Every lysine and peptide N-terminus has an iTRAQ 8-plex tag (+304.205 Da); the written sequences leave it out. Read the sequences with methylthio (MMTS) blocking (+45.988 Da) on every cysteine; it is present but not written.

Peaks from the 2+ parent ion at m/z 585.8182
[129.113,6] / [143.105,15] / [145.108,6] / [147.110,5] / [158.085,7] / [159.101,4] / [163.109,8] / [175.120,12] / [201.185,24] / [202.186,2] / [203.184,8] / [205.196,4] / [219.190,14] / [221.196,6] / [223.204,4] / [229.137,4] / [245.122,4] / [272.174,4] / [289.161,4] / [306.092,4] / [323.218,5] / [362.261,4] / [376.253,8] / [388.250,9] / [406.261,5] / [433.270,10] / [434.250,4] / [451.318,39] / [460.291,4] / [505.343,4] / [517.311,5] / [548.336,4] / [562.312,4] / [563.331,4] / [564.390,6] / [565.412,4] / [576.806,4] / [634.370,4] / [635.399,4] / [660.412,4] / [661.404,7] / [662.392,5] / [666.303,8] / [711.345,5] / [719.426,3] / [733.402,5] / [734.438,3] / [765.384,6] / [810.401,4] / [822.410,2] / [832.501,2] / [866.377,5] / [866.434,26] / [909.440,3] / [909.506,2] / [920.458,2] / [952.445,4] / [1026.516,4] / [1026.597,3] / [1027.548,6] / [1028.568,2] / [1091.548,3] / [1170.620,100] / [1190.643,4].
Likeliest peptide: TVCGVVSR - 0.90
Chemical formula: C41[13C]7H87N14[15N]O14S2; Mass error: +1.3 ppm; Intensity explained: 13%; Bonds covered: 6 of 7; Order not fixed by the main ion series: V6-S7
What each peak is: 129.113 is immonium R, 175.120 is y1, 245.122 is y2-NH3, 406.261 is b1, 460.291 is y4, 517.311 is y5, 576.806 is parent-H2O(2+), 666.303 is y6, 711.345 is b4, 765.384 is y7, 810.401 is b5

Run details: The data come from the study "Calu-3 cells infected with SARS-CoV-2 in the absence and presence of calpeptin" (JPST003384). This one is from Homo sapiens. Sample conditions: strain: Calu-3; material: cells. The digest was prepared with trypsin. What were the spectra measured on? TripleTOF 5600.